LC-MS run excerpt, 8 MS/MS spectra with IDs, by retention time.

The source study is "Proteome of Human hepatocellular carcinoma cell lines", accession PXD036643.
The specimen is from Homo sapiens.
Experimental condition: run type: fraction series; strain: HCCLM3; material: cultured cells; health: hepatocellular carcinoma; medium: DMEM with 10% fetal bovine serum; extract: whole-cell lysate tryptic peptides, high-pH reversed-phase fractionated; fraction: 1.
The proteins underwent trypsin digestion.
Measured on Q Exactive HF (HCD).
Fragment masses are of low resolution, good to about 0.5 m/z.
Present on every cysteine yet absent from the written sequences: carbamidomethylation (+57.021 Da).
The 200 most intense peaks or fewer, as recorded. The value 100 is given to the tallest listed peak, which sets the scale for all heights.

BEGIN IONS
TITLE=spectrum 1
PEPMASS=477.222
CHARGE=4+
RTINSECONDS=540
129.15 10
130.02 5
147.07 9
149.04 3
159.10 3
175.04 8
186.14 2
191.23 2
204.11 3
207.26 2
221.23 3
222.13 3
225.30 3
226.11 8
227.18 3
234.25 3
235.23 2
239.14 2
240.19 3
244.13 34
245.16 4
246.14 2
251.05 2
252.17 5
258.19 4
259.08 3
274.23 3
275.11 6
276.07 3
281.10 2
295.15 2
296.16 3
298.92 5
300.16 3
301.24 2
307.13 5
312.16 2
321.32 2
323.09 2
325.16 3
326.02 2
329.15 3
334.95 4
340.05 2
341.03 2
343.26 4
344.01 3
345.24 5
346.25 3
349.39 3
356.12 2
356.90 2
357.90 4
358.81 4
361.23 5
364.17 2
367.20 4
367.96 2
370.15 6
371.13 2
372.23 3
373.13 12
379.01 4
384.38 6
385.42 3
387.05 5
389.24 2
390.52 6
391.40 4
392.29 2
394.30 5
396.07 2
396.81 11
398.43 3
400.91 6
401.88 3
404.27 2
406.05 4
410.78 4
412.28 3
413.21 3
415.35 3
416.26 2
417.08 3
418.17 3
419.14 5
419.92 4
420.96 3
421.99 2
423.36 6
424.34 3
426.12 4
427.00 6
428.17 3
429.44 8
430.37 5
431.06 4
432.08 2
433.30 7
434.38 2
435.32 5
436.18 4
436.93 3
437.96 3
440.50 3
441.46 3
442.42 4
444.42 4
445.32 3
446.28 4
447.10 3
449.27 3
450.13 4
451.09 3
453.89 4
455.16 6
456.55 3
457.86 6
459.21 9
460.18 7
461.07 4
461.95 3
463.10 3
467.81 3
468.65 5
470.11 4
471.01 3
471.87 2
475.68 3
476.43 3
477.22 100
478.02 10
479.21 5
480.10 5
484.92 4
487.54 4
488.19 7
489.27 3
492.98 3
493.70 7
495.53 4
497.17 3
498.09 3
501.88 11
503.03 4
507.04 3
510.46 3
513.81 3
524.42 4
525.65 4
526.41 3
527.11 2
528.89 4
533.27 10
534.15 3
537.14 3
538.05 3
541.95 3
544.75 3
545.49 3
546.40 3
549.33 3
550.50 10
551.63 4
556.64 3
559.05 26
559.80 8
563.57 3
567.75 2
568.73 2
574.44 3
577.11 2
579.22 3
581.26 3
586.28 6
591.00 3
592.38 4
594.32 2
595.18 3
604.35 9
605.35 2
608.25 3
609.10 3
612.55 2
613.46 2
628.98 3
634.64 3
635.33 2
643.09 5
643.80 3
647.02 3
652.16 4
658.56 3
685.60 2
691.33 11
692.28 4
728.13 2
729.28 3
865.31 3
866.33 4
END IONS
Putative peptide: DSNHHHHHNVSASTTPK
Probability correct: 99%
Monoisotopic mass: 1904.8626 Da; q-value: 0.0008; Taxon: Homo sapiens
Peaks accounted for: y2 244.13, b9 2+ 559.05, b9 3+ 373.13, b8 2+ 501.88, y7 691.33, y5 533.27, y1 147.07, y6 604.35, a2 175.04, y3 345.24, y4 446.28, y7 isotope 692.28, y5 isotope 534.15, b10 2+ 608.25, b7 865.31, y6 isotope 605.35

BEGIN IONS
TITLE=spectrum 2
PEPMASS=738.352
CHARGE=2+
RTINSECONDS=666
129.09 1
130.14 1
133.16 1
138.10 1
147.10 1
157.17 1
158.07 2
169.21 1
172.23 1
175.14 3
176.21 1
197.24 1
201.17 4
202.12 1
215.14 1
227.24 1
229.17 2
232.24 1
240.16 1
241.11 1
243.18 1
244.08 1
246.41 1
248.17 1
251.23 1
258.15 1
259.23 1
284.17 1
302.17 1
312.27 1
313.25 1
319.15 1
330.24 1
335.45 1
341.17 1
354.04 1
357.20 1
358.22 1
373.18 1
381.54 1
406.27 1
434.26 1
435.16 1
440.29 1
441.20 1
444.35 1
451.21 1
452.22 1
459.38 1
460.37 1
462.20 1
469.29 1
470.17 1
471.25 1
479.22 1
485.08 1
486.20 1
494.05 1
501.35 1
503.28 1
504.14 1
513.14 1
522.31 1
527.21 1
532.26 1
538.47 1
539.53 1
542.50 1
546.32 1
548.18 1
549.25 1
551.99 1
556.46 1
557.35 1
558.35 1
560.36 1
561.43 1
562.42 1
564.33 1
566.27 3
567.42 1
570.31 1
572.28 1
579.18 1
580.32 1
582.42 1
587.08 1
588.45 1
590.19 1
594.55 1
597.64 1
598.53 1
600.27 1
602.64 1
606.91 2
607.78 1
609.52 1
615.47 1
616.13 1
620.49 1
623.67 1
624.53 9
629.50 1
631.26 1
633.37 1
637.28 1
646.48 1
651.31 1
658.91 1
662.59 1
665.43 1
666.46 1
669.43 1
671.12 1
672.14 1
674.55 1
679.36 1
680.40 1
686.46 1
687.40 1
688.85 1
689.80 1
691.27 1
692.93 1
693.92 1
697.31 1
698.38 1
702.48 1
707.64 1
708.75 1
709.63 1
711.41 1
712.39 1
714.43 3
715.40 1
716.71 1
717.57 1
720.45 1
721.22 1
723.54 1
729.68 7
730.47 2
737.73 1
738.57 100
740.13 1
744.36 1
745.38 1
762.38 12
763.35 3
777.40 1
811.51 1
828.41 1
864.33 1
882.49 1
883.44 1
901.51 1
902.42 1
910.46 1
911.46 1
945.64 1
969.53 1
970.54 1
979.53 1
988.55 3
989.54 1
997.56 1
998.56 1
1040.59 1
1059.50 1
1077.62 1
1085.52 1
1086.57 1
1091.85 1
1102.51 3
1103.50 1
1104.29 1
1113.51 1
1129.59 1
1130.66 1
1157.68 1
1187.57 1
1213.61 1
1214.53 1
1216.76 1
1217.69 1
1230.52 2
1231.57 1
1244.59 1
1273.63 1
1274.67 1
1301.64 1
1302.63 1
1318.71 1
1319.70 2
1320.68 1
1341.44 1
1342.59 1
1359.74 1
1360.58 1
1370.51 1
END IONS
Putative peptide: VEQNSRPVSCSGR
Probability correct: 99%
Monoisotopic mass: 1474.6947 Da; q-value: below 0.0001; Taxon: Homo sapiens
Peaks accounted for: y7 762.38, y11 2+ 624.53, prec-H2O 2+ 729.68, a2 201.17, y5 566.27, b6 714.43, y10-NH3 1102.51, y7 isotope 763.35, y1 175.14, y9-NH3 988.55, b2 229.17, y1-NH3 158.07, y11-NH3 1230.52, y8-NH3 901.51, y11-H2O 2+ 615.47, b3 357.20, y7-NH3 745.38, y5-NH3 549.25, y11-NH3 isotope 1231.57, y4 479.22, a8 882.49, y10-NH3 isotope 1103.50, b12 1301.64, y3 319.15, b5 558.35, b6 isotope 715.40, b8 910.46, y9-NH3 isotope 989.54, y2 232.24, y5 isotope 567.42, b4 471.25, y7-H2O 744.36, b12 isotope 1302.63, b6-NH3 697.31, y1-H2O 157.17, b11 1244.59, b9 997.56, y8-NH3 isotope 902.42, b8 isotope 911.46, b6-NH3 isotope 698.38, b9-H2O 979.53, b7 811.51

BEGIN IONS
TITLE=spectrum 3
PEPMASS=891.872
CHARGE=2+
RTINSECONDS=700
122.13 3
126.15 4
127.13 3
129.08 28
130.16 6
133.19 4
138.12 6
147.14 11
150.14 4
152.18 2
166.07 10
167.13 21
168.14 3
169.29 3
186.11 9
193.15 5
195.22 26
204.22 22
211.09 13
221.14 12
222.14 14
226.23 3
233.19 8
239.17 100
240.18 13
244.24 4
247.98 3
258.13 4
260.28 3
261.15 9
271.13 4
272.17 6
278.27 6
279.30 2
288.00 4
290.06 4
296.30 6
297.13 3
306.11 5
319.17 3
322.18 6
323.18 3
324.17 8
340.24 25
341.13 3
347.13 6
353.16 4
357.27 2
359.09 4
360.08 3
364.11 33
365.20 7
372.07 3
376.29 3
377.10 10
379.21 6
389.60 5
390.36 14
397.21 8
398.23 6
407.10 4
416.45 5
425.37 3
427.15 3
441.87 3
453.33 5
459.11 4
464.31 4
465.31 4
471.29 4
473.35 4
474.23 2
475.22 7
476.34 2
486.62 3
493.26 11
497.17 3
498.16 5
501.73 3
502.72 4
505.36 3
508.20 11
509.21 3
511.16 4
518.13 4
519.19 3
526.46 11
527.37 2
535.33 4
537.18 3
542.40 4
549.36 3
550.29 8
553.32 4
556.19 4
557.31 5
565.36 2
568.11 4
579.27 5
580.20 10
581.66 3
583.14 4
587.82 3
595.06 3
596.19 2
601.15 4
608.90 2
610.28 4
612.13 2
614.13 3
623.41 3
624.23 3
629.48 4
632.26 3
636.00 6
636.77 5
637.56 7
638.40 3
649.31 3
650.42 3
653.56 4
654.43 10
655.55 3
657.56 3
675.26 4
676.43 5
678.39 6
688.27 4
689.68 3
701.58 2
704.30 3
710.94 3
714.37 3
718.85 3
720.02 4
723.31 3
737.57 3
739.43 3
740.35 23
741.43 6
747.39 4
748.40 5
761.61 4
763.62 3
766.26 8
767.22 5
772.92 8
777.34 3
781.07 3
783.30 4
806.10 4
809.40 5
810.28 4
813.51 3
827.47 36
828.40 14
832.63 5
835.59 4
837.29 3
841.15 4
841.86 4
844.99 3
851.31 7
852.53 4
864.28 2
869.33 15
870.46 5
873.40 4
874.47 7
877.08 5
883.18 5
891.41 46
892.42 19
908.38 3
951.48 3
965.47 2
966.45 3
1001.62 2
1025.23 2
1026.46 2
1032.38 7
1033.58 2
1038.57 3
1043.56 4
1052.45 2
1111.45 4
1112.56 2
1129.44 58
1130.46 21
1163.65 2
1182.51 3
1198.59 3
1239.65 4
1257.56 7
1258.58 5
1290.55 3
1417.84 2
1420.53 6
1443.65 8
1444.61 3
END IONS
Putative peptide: THTGEKPYECSECGK
Probability correct: 99%
Monoisotopic mass: 1781.7349 Da; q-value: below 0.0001
Peaks accounted for: b2 239.17, y9 1129.44, y3 364.11, y1-H2O 129.08, b3 340.24, y6 740.35, y2 204.22, y9 isotope 1130.46, y7 869.33, b2-NH3 222.14, a2 211.09, b2-H2O 221.14, y1 147.14, b5 526.46, b5-H2O 508.20, y4 493.26, b6 654.43, y5 580.20, y2-H2O 186.11, y13 2+ 772.92, y12 1443.65, b4 397.21, y8 1032.38, y7-H2O 851.31, y10 1257.56, y4-H2O 475.22, y3 isotope 365.20, b3-H2O 322.18, y6 isotope 741.43, b4-H2O 379.21, y10 isotope 1258.58, y7 isotope 870.46, y9-H2O 1111.45, b9 1043.56, b6 isotope 655.55, b11 1290.55, y12 isotope 1444.61, b5-H2O isotope 509.21, y4-H2O isotope 476.34, y9-H2O isotope 1112.56, b5 isotope 527.37

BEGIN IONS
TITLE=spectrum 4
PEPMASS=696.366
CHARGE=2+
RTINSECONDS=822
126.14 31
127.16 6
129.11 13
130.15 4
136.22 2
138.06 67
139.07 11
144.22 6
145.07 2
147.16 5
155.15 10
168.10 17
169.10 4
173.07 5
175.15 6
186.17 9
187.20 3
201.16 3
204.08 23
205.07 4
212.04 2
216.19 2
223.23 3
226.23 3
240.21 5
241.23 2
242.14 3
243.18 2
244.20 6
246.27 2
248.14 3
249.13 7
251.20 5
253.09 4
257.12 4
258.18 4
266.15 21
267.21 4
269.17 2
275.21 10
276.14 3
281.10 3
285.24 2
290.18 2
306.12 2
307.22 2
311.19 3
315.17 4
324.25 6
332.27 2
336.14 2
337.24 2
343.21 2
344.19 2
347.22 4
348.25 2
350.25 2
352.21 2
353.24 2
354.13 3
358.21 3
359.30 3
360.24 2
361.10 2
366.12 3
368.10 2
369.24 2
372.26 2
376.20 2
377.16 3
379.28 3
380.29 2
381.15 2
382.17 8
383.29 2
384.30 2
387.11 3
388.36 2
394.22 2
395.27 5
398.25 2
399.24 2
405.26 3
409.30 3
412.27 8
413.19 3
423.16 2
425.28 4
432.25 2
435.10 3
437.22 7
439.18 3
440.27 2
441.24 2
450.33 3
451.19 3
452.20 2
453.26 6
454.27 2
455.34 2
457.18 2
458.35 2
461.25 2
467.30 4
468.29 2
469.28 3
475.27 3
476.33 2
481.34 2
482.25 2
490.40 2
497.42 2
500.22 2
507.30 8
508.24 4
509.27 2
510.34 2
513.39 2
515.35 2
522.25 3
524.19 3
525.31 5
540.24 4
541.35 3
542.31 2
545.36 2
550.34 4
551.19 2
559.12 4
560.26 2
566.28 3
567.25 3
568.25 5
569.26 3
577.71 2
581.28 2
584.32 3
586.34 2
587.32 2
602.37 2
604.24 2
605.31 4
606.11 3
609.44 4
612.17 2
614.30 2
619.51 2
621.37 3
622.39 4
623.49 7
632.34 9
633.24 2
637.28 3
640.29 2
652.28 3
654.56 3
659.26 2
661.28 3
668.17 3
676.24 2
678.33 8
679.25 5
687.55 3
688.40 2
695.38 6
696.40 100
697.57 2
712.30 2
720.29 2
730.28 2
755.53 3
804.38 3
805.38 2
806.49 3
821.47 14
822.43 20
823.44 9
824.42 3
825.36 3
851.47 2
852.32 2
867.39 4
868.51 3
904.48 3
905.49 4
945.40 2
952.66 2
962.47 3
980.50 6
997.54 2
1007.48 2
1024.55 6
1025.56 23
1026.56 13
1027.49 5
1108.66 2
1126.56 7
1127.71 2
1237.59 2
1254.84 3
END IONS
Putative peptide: HQEELTELHKK
Probability correct: 99%
Monoisotopic mass: 1390.7205 Da; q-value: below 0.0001; Taxon: Homo sapiens
Peaks accounted for: b2 266.15, y1-H2O 129.11, y2 275.21, y3 412.27, b10 2+ 623.49, b2-NH3 249.13, y9 1126.56, b8 980.50, y1 147.16, y4 525.31, b7 867.39, b3-H2O 377.16, b4 524.19, b8-H2O 962.47, b2-H2O 248.14, y8 997.54, y9 isotope 1127.71

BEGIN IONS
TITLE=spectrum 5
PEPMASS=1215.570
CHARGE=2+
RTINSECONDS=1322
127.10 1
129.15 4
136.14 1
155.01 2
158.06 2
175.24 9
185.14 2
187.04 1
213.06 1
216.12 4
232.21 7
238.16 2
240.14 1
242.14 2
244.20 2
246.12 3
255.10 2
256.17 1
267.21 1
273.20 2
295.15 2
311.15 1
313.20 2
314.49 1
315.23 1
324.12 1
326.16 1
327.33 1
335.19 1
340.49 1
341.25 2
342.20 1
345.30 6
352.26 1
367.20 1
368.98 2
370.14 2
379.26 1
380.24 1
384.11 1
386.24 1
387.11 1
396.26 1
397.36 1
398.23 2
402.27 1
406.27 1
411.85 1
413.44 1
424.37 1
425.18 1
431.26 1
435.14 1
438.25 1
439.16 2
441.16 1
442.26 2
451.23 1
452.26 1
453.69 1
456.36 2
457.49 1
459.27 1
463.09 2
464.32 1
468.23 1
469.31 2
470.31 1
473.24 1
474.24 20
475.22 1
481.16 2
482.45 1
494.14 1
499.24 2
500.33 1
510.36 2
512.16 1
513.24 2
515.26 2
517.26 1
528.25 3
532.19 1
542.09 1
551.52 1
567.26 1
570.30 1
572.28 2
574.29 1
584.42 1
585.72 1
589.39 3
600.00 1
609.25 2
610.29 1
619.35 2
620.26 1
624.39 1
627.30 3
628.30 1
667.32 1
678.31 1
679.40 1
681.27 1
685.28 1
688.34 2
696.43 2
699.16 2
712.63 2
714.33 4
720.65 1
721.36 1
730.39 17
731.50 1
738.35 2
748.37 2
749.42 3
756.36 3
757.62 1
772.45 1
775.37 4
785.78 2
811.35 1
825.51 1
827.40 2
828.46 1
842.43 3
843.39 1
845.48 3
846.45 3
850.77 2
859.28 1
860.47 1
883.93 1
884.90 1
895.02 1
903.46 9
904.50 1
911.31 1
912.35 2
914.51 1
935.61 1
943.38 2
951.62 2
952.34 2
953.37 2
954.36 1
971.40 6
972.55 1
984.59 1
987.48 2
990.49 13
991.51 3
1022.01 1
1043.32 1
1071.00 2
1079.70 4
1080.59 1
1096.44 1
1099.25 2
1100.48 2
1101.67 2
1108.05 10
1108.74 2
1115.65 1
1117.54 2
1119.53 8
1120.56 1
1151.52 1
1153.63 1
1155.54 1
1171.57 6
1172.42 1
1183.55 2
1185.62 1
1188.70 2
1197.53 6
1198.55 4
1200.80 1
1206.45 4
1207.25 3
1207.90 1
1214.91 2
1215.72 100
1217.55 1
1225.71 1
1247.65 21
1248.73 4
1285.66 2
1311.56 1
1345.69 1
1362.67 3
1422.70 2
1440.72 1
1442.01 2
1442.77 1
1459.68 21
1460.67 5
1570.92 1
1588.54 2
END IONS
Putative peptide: SKGPSAGEQEPDKESGASVDEVAR
Probability correct: 99%
Monoisotopic mass: 2429.1306 Da; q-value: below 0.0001; Taxon: Homo sapiens
Peaks accounted for: y12 1247.65, y14 1459.68, y4 474.24, y14 2+ 730.39, y10 990.49, y22 2+ 1108.05, y1 175.24, y9 903.46, y11 1119.53, y3 345.30, b10 971.40, y14 isotope 1460.67, y21 2+ 1079.70, y7 775.37, prec-H2O 2+ 1206.45, y12 isotope 1248.73, b8 714.33, b2 216.12, b6 528.25, y5 589.39, y2 246.12, y10 isotope 991.51, b9 842.43, y8 846.45, y13 1362.67, b4 370.14, b12 1183.55, b3 273.20, y19 2+ 987.48, b5-H2O 439.16, b3-H2O 255.10, y6 688.34, y5-NH3 572.28, y1-NH3 158.06, b14-H2O 1422.70, b6-H2O 510.36, b13 1311.56, b10 isotope 972.55, b4-H2O 352.26, y11 isotope 1120.56, y4 isotope 475.22, b14 1440.72, b9 isotope 843.39, y9 isotope 904.50, b7-H2O 567.26

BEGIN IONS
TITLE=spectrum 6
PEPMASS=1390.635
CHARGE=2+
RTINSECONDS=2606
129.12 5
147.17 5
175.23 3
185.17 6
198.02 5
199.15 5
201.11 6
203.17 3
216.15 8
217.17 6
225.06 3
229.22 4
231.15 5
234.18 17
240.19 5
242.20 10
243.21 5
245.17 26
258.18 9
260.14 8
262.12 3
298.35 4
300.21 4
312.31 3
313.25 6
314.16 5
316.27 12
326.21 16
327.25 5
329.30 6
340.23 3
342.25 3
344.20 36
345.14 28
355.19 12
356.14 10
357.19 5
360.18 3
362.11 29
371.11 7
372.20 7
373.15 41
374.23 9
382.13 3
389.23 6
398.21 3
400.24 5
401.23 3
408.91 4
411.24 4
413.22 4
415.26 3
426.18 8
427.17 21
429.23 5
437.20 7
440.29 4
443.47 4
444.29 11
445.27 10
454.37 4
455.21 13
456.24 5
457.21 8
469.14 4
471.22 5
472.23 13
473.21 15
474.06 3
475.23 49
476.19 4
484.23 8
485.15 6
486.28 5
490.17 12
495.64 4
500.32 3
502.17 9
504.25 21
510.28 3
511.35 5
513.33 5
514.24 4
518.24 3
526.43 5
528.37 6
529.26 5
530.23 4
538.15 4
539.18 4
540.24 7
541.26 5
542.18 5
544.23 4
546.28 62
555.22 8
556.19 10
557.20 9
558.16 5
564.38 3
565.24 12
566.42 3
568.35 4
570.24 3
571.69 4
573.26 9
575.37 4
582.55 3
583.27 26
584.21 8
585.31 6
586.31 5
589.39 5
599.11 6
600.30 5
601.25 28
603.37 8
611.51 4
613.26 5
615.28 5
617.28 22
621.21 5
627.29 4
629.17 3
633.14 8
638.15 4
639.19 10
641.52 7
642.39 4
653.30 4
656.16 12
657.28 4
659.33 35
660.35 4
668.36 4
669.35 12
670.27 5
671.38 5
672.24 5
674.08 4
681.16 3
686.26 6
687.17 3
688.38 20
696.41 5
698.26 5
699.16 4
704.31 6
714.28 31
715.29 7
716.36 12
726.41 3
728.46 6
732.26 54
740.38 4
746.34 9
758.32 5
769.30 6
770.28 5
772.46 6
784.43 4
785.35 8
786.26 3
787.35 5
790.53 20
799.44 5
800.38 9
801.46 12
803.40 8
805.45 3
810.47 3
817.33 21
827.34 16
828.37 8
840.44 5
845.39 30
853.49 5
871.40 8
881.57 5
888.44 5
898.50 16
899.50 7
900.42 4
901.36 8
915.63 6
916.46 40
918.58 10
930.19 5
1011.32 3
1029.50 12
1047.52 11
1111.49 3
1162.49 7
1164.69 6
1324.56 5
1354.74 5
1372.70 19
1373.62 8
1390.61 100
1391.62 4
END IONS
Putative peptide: KAEDIENDALSPEEQEECKNYLR
Probability correct: 90%
Monoisotopic mass: 2779.2607 Da; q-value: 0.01; Taxon: Homo sapiens
Peaks accounted for: b4-NH3 427.17, y4 565.24, b6-NH3 669.35, b4 444.29, b7 800.38, b4-H2O 426.18, b5-NH3 540.24, b6 686.26, a7 772.46, b3 329.30, y6 853.49, b6-NH3 isotope 670.27, b6-H2O 668.36, y8 1111.49, y4 isotope 566.42, y1 175.23, b6 isotope 687.17

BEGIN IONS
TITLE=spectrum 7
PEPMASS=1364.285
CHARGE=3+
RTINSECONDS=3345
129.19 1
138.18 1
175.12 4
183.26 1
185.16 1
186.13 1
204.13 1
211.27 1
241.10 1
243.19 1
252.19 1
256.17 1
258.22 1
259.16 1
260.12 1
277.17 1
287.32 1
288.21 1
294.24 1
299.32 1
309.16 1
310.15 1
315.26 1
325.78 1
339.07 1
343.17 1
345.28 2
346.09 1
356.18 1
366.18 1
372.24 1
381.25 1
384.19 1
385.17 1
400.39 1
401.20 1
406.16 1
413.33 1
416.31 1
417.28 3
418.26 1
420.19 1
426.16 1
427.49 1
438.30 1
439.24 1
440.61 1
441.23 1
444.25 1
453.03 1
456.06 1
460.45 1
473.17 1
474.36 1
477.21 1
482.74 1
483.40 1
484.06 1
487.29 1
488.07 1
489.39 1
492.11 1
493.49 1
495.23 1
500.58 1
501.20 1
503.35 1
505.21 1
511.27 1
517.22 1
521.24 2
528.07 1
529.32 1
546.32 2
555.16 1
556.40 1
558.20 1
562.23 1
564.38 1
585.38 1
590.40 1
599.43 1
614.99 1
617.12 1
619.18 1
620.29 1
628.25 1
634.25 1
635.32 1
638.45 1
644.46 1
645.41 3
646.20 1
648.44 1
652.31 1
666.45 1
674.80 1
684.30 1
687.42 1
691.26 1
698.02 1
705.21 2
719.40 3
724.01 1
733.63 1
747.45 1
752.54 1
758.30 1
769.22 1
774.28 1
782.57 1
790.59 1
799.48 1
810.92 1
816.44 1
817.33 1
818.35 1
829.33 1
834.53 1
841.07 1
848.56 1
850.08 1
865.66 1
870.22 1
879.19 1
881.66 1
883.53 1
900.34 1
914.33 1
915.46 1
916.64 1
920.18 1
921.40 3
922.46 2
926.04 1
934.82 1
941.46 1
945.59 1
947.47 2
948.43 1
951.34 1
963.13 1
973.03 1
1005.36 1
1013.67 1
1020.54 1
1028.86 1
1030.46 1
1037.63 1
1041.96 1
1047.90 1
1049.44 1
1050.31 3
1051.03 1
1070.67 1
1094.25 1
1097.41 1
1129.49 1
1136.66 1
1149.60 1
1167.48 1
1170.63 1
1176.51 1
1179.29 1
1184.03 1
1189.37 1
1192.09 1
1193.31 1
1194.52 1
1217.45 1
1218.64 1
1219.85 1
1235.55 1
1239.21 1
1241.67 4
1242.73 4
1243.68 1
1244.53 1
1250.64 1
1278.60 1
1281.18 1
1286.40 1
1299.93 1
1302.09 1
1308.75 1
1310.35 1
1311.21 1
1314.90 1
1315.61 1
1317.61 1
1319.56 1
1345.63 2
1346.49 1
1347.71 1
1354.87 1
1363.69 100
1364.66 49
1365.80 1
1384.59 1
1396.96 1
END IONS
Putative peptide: EGTNVPLVAAGPCDDEGIVTSTGAKEEDEEGEDVVTSTGR
Probability correct: 90%
Monoisotopic mass: 4089.8444 Da; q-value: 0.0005; Taxon: Homo sapiens
Peaks accounted for: y1 175.12, y7 719.40, y5 521.24, b4-H2O 384.19, y12 1278.60, y11 1149.60, y4 420.19, y10 1020.54, y8 834.53, y6 620.29, b5 501.20

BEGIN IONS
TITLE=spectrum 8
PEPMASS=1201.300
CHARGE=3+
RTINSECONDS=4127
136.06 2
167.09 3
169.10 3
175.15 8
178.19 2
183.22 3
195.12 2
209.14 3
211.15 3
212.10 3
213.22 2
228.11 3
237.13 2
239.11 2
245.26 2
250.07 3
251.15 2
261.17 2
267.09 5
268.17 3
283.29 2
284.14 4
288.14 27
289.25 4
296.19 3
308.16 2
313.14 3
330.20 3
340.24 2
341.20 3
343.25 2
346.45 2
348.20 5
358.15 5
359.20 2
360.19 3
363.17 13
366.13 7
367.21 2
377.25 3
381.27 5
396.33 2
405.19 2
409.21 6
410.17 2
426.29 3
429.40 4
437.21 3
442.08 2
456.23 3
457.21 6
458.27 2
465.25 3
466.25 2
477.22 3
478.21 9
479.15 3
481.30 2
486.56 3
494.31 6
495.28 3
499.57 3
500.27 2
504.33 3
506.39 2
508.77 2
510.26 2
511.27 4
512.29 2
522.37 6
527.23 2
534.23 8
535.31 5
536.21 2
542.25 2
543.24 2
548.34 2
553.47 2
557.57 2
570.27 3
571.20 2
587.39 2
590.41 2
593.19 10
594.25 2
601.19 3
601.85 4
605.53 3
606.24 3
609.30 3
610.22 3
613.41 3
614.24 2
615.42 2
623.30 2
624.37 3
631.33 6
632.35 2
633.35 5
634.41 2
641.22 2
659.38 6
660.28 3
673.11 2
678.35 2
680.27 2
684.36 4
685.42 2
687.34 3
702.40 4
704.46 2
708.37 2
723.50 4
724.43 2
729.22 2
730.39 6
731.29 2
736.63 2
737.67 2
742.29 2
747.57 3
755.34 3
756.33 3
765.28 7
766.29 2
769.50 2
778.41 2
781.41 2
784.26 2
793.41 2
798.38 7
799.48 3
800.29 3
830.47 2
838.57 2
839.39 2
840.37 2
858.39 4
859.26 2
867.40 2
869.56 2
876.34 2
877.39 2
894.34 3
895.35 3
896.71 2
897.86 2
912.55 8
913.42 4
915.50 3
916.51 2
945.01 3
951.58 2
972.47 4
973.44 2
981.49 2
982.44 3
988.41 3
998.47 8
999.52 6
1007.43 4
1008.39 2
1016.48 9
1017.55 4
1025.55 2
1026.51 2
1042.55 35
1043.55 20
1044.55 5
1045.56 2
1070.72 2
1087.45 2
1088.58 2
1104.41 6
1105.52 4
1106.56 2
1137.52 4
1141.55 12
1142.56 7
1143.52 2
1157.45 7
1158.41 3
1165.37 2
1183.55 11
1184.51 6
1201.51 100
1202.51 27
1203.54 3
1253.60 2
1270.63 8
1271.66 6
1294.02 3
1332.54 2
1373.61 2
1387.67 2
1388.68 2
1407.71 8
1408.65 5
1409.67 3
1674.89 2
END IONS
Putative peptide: LTGHLHAQGTPPYVINLDPAVHEVPFPANIDIR
Probability correct: 99%
Monoisotopic mass: 3600.8841 Da; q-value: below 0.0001; Taxon: Homo sapiens
Peaks accounted for: y9 1042.55, y2 288.14, y9 isotope 1043.55, y10 1141.55, b10 1016.48, y12 1407.71, y1 175.15, y11 1270.63, b10-H2O 998.47, y10 isotope 1142.56, y7 798.38, b7 730.39, a6 631.33, b4 409.21, b6 659.38, a5 494.31, y12 isotope 1408.65, y6-NH3 684.36, b10 isotope 1017.55, b8 858.39, a7 702.40, y16 2+ 895.35, b13 2+ 687.34, b6 isotope 660.28, y7 isotope 799.48, Y immonium 136.06, y11-NH3 1253.60, y6-NH3 isotope 685.42, b8-H2O 840.37, y7-NH3 781.41, b7 isotope 731.29, b8 isotope 859.26, y15 1674.89, b13 1373.61